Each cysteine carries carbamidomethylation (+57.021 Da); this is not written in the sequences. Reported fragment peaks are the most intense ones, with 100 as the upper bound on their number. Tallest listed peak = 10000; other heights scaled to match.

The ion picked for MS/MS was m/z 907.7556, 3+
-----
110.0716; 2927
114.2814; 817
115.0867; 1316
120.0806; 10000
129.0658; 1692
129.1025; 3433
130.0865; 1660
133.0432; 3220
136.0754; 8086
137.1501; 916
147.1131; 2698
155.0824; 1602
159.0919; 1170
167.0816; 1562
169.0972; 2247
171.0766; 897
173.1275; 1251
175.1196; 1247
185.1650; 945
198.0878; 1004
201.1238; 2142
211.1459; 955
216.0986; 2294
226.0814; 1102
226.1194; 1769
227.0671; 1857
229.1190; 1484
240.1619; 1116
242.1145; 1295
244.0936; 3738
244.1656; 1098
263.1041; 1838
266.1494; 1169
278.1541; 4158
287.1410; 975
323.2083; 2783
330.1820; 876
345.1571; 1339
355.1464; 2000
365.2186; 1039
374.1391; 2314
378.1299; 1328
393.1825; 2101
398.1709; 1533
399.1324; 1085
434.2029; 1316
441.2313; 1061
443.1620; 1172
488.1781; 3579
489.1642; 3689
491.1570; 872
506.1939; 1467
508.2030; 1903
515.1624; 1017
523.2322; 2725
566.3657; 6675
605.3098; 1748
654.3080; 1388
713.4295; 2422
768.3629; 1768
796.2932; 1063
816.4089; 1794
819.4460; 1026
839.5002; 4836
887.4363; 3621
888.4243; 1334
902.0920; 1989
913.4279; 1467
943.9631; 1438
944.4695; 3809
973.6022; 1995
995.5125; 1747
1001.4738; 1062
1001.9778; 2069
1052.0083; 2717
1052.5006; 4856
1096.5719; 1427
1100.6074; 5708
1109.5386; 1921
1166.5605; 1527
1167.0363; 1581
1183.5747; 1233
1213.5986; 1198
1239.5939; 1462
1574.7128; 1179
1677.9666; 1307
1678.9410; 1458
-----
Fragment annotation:
120.0806 imm(F)
1052.5006 y18++ iso1
278.1541 y2
244.0936 b2
489.1642 b4-NH3
488.1781 b4-H2O
129.1025 y1-H2O
133.0432 imm(C(cam))
110.0716 imm(H)
1052.0083 y18++
147.1131 y1
374.1391 b3-NH3
216.0986 a2
393.1825 y3
1001.9778 y17++ iso1
902.0920 parent-NH3+++
508.2030 y4
227.0671 b2-NH3
130.0865 y1-NH3
506.1939 b4
1239.5939 y21++
943.9631 y16++
378.1299 int DFN[+0.9840]
226.0814 b2-H2O
796.2932 y7
1001.4738 y17++
Possible sequences:
1. QDFN[+0.9840]ITDISLLEHRLECGAN[+0.9840]DMK - 90%
Formula: C114H181N31O42S2; Calculated mass: 2720.2422 Da; Error: +1.0 ppm; Matched intensity: 39%; Backbone bonds with an ion: 10 of 22; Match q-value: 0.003; From protein: Uromodulin (UMOD, P07911); Protein's organism: Homo sapiens; Neutral mass: 2720.245 Da; Residues whose order the peaks leave open: Q1-D2, F3-N4, I8-E16, C17-A19

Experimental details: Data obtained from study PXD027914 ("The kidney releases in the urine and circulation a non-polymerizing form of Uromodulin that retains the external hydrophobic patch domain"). Origin (species): Homo sapiens. Experimental condition: material: urine; method: Orbitrap Exploris 480, FAIMS 3 compensation voltages, 180 min gradient. Enzyme used for proteolysis: trypsin. Tandem mass spectra were obtained by HCD.